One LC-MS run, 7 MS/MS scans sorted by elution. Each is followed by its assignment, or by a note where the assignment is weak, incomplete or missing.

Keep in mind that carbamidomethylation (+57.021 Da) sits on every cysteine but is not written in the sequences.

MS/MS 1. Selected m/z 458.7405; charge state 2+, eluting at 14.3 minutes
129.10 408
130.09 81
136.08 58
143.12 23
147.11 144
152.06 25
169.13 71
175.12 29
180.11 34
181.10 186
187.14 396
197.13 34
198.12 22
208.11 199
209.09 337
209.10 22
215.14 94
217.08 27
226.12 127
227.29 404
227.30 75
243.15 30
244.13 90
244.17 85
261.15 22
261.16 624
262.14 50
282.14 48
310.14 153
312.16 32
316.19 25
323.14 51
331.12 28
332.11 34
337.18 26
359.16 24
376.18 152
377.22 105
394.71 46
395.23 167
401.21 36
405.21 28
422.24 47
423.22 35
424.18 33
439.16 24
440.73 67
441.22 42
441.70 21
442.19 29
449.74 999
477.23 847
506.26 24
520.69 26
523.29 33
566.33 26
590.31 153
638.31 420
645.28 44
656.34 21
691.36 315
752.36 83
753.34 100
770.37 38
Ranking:
* QPTITDNK: 0.99
Peak assignments: 129.10: y1-H2O, 130.09: y1-NH3, 147.11: y1, 187.14: internal TI-CO, 197.13: internal TI-H2O, 198.12: a2, 208.11: b2-H2O, 209.09: b2-NH3, 215.14: internal TI, 217.08: internal TD, 226.12: b2, 243.15: y2-H2O, 244.13: y2-NH3, 261.16: y2, 310.14: b3-NH3, 316.19: internal TIT, 331.12: internal TDN, 337.18: y6-H2O^2+, 359.16: y3-NH3, 376.18: y3, 394.71: y7^2+, 422.24: b4-H2O, 423.22: b4-NH3, 449.74: prec-H2O^2+, 477.23: y4, 523.29: b5-H2O, 590.31: y5, 638.31: b6-H2O, 691.36: y6, 752.36: b7-H2O, 753.34: b7-NH3, 770.37: b7

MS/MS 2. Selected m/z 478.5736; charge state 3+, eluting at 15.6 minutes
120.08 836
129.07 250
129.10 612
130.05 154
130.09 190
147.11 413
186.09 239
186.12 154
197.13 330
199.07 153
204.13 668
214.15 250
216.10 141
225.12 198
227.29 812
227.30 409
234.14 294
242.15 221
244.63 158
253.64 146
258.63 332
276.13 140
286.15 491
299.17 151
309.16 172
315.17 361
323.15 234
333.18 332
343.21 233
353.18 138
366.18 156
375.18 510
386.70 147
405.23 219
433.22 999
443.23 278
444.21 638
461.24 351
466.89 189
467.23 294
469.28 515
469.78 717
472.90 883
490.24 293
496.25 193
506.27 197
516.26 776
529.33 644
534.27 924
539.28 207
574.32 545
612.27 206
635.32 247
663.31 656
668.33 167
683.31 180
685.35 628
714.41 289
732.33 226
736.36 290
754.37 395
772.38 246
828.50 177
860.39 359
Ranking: none found

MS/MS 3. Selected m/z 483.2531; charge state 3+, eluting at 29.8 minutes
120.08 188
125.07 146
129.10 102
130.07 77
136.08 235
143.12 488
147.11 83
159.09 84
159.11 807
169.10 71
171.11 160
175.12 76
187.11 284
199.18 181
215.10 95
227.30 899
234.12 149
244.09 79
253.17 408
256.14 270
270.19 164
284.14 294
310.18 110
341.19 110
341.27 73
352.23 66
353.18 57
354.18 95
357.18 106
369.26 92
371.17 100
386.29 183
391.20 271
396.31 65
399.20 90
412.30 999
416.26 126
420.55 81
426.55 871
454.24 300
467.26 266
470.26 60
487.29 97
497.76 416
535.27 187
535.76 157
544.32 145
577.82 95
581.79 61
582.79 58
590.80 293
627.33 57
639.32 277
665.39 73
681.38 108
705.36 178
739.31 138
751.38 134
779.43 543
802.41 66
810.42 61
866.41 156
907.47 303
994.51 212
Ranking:
* AVPWSPEHQLQR: 0.99
Peak assignments: 143.12: a2, 159.09: immonium W, 171.11: b2, 175.12: y1, 341.19: y5^2+, 371.17: internal PWS, 416.26: y3, 426.55: y10^3+, 454.24: b4, 497.76: y8^2+, 544.32: y4, 581.79: y9-H2O^2+, 590.80: y9^2+, 639.32: y10^2+, 681.38: y5, 810.42: y6, 907.47: y7, 994.51: y8

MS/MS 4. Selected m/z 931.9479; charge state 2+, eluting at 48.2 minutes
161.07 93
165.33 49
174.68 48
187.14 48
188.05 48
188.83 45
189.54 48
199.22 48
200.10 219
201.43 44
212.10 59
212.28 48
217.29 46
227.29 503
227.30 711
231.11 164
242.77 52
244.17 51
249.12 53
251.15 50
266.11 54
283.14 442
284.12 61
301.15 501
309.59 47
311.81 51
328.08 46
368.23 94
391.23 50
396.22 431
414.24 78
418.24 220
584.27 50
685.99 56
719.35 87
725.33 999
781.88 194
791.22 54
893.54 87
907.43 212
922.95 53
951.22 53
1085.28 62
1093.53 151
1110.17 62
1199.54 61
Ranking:
* AQTLPGSDSVSTWDGSVR: 0.90
Peak assignments: 200.10: b2, 283.14: b3-H2O, 284.12: b3-NH3, 301.15: b3, 396.22: b4-H2O, 414.24: b4, 418.24: y4, 719.35: y6, 725.33: y14^2+, 781.88: y15^2+, 907.43: y8, 922.95: prec-H2O^2+, 1093.53: y10

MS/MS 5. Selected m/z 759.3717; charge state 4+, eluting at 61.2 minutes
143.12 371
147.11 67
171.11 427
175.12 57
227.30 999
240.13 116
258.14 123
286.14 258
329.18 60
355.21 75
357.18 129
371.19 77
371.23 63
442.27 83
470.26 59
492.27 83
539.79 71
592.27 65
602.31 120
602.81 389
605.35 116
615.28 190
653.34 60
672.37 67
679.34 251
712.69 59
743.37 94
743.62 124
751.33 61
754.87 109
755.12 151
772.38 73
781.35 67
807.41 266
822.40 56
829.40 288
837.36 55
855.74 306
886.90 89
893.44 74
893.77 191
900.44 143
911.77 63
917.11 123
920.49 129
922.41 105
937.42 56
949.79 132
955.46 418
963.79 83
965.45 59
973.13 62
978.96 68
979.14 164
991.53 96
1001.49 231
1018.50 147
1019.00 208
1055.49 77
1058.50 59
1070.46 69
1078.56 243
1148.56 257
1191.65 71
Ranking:
* VADALTNAVAHVDDM(+15.99)PNALSALSDLHAHK, carrying a sodium ion in place of a proton (+21.982 Da) at an undetermined site: 0.85
Peak assignments: 143.12: a2, 147.11: y1, 171.11: b2, 258.14: a3, 286.14: b3, 329.18: a4, 355.21: y3, 357.18: b4, 371.19: internal ADAL, 442.27: a5, 470.26: b5, 492.27: y4, 539.79: y10^2+, 605.35: y5, 743.37: prec-CH4SO^4+, 743.62: prec-CH4SO^4+ iso1, 754.87: prec-H2O^4+, 755.12: prec-NH3^4+, 781.35: b15^2+, 807.41: y7, 855.74: y24^3+, 886.90: b17^2+, 893.44: y25^3+, 893.77: y25^3+ iso1, 917.11: y26^3+, 920.49: y8, 922.41: b18^2+, 955.46: y27^3+, 978.96: b19^2+, 979.14: y28^3+, 991.53: y9, 1078.56: y10, 1191.65: y11

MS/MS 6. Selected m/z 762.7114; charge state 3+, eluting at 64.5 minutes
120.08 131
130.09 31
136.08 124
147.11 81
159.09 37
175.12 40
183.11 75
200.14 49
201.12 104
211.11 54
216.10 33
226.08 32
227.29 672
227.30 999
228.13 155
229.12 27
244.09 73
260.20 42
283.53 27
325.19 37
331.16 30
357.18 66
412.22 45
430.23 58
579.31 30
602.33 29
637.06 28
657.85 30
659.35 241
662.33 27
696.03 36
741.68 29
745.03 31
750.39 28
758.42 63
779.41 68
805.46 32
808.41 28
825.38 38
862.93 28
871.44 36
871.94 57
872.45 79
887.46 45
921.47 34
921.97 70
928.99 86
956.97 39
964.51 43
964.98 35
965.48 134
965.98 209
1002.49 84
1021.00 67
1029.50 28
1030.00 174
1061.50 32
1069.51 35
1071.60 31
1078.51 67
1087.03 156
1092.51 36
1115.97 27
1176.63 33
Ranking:
* INESTQNWHQLENIGN(+0.98)FIK: 0.55
* INESTQNWHQ(+0.98)LENIGNFIK: 0.35
The site of the modification is ambiguous.
Peak assignments under the best match: 120.08: immonium F, 130.09: y1-NH3, 147.11: y1, 159.09: immonium W, 200.14: a2, 211.11: b2-NH3, 228.13: b2, 260.20: y2, 357.18: b3, 579.31: y5, 750.39: y12^2+, 871.44: y14^2+, 871.94: y14^2+ iso1, 872.45: y14^2+ iso2, 921.97: y15^2+, 956.97: y16-NH3^2+, 965.48: y16^2+, 965.98: y16^2+ iso1, 1021.00: y17-H2O^2+, 1030.00: y17^2+, 1061.50: b18-H2O^2+, 1078.51: y18-NH3^2+, 1087.03: y18^2+, 1176.63: y10

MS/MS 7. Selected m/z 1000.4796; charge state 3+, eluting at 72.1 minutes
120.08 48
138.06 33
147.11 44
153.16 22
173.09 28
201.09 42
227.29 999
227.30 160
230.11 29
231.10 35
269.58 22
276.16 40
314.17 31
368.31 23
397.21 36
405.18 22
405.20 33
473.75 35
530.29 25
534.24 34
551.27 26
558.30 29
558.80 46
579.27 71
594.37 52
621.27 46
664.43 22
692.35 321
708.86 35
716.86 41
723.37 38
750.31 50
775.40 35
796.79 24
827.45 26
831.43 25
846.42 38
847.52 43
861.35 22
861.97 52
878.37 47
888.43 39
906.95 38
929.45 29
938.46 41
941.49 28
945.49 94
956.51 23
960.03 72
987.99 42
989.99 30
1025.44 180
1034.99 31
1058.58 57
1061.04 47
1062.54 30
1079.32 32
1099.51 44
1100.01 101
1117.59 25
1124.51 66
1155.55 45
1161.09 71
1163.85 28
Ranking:
* RAS(+79.97)AILPGVLGSETLSNEVFQESEEEK: 0.90
Peak assignments: 120.08: immonium F, 147.11: y1, 276.16: y2, 405.18: internal FQE, 405.20: y3, 534.24: y4, 551.27: a5, 558.30: b11^2+, 579.27: b5, 594.37: b6-H3PO4, 621.27: y5, 692.35: b6, 716.86: b14^2+, 750.31: y6, 846.42: b8, 847.52: b9-H3PO4, 861.35: y7-NH3, 878.37: y7, 929.45: b18-H2O^2+, 938.46: b18^2+, 945.49: b9, 987.99: b19^2+, 1025.44: y8, 1058.58: b10, 1124.51: y9

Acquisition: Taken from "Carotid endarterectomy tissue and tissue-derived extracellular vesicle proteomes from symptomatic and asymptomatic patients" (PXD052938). Organism of origin: Homo sapiens. Carotid endarterectomy specimens from symptomatic and asymptomatic patients were dissected into the maximally diseased plaque zone and adjacent marginal zones. Extracellular vesicles were isolated from each region and profiled by label-free proteomics alongside a subset of intact tissues. The aim is to see how the plaque vesicle proteome differs by symptom status and tissue region. The proteins were cleaved with trypsin. The instrument was Orbitrap Exploris 480, and the fragmentation method was HCD.